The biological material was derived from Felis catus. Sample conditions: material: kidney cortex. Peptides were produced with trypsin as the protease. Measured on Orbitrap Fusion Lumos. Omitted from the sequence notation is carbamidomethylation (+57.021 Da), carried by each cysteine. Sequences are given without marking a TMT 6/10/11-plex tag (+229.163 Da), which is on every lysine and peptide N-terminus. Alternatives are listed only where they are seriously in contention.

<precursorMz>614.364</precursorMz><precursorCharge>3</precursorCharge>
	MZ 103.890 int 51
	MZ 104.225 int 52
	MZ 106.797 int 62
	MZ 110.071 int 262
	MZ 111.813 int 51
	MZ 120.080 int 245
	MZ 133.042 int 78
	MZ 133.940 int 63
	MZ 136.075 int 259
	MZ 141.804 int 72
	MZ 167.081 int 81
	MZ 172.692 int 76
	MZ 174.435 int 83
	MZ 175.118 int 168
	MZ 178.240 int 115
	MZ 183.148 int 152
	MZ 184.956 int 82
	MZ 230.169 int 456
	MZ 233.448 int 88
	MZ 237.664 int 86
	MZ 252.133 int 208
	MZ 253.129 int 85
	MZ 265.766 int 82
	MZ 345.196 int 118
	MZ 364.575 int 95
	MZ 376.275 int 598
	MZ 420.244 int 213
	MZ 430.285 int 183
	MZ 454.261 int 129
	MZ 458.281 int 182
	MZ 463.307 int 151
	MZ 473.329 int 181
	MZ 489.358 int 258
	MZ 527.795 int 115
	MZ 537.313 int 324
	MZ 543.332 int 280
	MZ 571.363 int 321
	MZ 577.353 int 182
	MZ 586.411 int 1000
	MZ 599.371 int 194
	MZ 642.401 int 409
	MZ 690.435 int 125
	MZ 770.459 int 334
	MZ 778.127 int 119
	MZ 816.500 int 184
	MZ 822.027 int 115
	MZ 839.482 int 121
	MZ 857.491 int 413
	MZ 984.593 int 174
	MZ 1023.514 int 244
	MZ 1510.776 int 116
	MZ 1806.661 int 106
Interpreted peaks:
376.275: y1+
489.358: y2+
586.411: y3+
816.500: y5+
984.593: y7+
345.196: b1+
458.281: b2+
571.363: b3+
642.401: b4+
770.459: b5+
857.491: b6+
839.482: b6-H2O+
430.285: a2+
230.169: cleaved tag
Possible sequences:
1. DILAQSPATEPLK (prob. 99%)
Mods: only the fixed ones; Cleavages seen: 10 of 12; Protein match: Laminin subunit beta 1 (LAMB1, A0ABI7X5Y1); Location: 1232-1244; Species: Felis catus; Measured neutral mass: 1840.070 Da